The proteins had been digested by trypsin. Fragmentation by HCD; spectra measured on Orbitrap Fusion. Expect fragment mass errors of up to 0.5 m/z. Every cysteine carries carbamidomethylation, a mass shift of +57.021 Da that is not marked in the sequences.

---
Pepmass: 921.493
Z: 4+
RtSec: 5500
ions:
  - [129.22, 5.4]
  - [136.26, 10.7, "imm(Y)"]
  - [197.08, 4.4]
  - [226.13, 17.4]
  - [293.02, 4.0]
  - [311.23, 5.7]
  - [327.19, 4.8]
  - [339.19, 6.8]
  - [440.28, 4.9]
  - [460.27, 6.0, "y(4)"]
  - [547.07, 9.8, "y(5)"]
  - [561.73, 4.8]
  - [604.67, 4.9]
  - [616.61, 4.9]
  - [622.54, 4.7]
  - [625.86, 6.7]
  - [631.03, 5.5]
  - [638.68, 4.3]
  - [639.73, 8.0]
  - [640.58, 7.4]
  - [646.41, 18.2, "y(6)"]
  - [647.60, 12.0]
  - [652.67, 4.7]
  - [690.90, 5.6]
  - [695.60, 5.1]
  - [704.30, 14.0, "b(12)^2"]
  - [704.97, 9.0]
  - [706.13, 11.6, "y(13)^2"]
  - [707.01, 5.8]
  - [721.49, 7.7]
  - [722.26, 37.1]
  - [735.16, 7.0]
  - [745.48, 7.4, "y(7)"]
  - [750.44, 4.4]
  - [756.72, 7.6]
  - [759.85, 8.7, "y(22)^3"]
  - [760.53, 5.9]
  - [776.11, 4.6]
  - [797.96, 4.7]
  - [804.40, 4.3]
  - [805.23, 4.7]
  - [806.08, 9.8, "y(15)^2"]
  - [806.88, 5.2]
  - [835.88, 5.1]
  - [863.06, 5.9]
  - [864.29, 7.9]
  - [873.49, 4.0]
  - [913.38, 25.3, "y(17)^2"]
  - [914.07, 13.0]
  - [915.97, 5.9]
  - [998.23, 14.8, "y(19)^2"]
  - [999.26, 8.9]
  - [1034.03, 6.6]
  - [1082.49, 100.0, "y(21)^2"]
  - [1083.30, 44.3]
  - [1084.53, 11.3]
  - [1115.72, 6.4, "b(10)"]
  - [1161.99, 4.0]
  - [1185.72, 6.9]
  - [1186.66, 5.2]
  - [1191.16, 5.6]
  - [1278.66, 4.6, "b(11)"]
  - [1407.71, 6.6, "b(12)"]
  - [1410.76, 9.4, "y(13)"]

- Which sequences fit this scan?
  LSLGYSHDIEYEIPAGITIVTPKPTEIVVSGIDR (99%)

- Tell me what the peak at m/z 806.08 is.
  Ion y(15)^2 is the peak at m/z 806.08: the last 15 residues (VTPKPTEIVVSGIDR), charge 2+.

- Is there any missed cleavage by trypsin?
  None present.